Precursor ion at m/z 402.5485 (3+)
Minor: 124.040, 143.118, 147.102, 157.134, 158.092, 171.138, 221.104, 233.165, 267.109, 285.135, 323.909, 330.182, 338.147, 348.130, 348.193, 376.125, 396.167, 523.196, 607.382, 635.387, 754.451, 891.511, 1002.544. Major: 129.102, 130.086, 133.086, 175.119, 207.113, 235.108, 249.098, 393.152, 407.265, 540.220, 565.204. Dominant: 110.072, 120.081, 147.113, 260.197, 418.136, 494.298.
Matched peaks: y1 = 147.113, y2 = 260.197, y3 = 407.265, y4 = 494.298, y5 = 607.382, y6 = 754.451, y7 = 891.511, y1-H2O = 129.102, y1-NH3 = 130.086, y8-H2O = 1002.544, a2 = 158.092, SF-CO internal = 207.113, SF internal = 235.108, EH-H2O internal = 249.098, EH internal = 267.109, HF internal = 285.135, FLS-H2O internal = 330.182, AEH internal = 338.147, FLS internal = 348.193, immonium H = 110.072, immonium F = 120.081
Leading candidate: NAEHFLSFLK 99%
Modifications: none; Molecular formula: C57H84N14O15; Mass error: -0.3 ppm; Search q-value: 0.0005; Measured neutral mass: 1204.624 Da

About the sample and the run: Species in the dataset: Spodoptera frugiperda and Trichoplusia ni. Proteins were subjected to digestion with trypsin. Fragment peaks have been charge-reduced to 1+ wherever their charge could be determined.